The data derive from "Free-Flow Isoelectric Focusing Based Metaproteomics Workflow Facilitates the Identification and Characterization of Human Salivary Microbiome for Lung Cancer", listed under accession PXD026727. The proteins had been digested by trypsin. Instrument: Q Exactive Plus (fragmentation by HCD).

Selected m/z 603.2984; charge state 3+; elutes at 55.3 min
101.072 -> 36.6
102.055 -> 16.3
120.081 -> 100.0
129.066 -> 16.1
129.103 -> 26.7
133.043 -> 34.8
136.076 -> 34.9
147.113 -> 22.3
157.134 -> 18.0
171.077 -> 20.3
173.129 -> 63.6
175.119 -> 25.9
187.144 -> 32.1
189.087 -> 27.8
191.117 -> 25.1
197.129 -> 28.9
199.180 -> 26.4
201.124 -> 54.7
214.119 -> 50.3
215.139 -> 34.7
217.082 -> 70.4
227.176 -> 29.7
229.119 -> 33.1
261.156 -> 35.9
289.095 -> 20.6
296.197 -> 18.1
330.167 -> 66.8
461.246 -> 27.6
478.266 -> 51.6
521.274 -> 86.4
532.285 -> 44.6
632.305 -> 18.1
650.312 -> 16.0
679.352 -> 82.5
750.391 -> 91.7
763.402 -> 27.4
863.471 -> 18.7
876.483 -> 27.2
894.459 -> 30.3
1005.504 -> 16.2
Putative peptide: VNVNTEC[+57.0215]QIAFANATR [high, 90%]
Molecular formula: C75H122N24O26S; Precursor error: +2.8 ppm; Bonds covered: 7 of 15
Marked peaks:
101.07,imm Q
102.06,imm E
120.08,imm F
133.04,imm C(cam)
175.12,y1
214.12,b2
461.25,y4
532.29,y5
679.35,y6
750.39,y7
863.47,y8
Probably mixed in: TDLLLEPYNK (2+, m/z 603.33): y1 147.11, b2 217.08, y2 261.16, b3 330.17, y4 521.27, y5 650.31, y6 763.40, y7 876.48